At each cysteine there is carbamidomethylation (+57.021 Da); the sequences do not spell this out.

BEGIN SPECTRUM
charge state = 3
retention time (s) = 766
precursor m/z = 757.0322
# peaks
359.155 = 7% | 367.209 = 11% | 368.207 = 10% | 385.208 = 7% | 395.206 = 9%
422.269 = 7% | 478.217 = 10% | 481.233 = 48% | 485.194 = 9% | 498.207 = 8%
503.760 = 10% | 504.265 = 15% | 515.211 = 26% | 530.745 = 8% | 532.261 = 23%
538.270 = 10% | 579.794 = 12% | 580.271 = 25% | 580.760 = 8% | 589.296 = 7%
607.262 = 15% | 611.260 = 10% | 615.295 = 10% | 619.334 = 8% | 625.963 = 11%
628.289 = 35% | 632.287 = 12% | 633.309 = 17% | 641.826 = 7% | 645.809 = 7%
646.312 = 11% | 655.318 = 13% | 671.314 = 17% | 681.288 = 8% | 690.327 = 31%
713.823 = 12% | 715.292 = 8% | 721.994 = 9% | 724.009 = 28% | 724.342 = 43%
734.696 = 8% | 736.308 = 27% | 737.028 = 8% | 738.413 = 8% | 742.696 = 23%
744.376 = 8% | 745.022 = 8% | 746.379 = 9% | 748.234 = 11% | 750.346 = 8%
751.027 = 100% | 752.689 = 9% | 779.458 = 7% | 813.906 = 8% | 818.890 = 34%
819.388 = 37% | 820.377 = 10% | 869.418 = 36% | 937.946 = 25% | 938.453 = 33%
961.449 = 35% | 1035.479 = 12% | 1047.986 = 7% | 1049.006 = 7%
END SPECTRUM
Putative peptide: VTGHHTPLYSTNPKEESTDR - near certain
PTMs: none
Chemical formula: C96H149N29O35
Theoretical neutral mass: 2268.0771 Da
Precursor mass error: -1.0 ppm
Assignments: 367.209 -> a(4), 395.206 -> b(4), 478.217 -> y(4), 481.233 -> y(8) 2+, 503.760 -> b(9) 2+, 504.265 -> a(5), 532.261 -> b(5), 538.270 -> b(10)-H2O 2+, 580.271 -> y(10)-NH3 2+, 607.262 -> y(5), 615.295 -> b(6)-H2O, 632.287 -> y(11) 2+, 633.309 -> b(6), 645.809 -> b(12)-H2O 2+, 646.312 -> b(12)-NH3 2+, 671.314 -> y(17) 3+, 690.327 -> y(18) 3+, 713.823 -> y(12) 2+, 724.009 -> y(19) 3+, 724.342 -> y(19) 3+ iso1, 736.308 -> y(6), 751.027 -> parent-H2O 3+, 818.890 -> y(14) 2+, 819.388 -> y(14) 2+ iso1, 869.418 -> y(15) 2+, 937.946 -> y(16) 2+, 938.453 -> y(16) 2+ iso1, 961.449 -> y(8), 1047.986 -> b(19) 2+

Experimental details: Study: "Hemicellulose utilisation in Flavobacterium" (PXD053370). The material is from Flavobacterium sp. F52. Conditions of this sample: strain: DSM2064 (UW101); material: whole cells; medium: minimal A medium with glucose. Digestion: trypsin. The mass spectrometer was Orbitrap Fusion.